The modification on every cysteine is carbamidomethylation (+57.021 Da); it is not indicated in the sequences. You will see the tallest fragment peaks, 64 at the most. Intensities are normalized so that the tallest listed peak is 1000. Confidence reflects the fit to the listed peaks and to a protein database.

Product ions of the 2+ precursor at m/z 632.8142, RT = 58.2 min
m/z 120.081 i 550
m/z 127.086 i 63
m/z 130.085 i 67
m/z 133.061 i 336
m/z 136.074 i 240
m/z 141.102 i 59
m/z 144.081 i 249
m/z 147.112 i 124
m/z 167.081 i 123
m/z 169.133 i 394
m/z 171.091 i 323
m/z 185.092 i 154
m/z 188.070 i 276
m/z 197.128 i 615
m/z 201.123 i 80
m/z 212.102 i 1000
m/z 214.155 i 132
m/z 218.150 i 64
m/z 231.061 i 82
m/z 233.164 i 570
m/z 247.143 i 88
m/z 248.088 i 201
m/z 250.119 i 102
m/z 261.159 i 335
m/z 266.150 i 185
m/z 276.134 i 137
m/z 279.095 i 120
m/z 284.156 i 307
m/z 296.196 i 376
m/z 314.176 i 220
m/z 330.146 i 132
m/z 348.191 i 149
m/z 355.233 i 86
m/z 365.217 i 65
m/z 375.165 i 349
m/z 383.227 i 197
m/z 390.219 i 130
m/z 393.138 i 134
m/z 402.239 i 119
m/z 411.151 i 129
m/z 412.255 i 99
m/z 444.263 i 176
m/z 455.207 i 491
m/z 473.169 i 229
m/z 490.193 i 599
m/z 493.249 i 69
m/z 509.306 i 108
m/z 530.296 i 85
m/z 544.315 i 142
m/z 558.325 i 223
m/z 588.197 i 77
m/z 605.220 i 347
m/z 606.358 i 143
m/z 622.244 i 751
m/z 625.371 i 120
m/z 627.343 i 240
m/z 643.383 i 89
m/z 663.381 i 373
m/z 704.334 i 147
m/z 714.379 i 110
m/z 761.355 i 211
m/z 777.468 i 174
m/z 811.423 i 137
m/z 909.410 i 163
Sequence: FLSPVVPNYDN [secure, 99%]
PTMs: none
Calculated mass: 1263.6136 Da
Intensity explained: 40%
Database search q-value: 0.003
Species: Homo sapiens
Measured neutral mass: 1263.614 Da
Peak labels:
622.244: y5
490.193: internal PNYD
233.164: a2
120.081: Imm-F
296.196: internal PVV
375.165: internal PNY
605.220: y5-NH3
133.061: y1
261.159: b2
136.074: Imm-Y
248.088: y2
383.227: internal SPVV
348.191: b3
544.315: b5
393.138: y3-H2O
411.151: y3
625.371: b6-H2O
643.383: b6
231.061: y2-NH3

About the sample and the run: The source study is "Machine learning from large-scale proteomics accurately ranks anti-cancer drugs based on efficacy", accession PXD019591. In terms of species, the sample is from Homo sapiens. Proteolysis: trypsin. The measurements were made on Q Exactive Plus.